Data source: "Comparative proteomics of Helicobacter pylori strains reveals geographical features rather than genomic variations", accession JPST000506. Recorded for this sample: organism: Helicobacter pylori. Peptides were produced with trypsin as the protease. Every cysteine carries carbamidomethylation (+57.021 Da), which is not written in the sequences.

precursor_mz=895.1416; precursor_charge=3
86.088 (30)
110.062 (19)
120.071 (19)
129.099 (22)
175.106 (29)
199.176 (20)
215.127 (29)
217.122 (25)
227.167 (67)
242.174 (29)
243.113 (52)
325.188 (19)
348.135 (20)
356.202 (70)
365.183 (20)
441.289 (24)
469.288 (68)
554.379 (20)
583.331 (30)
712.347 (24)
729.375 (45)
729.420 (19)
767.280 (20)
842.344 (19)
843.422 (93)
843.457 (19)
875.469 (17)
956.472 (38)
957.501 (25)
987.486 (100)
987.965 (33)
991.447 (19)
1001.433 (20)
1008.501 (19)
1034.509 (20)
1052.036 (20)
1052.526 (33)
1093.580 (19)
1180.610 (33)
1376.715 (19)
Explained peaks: internal LNP 325.188; b8-NH3^2+ 469.288; y6 729.375; y7 843.422; y17^2+ 987.486; y9 1093.580; y10 1180.610
Best candidate: LLELLKPFSFSDLSHLNPTQLDR, 60%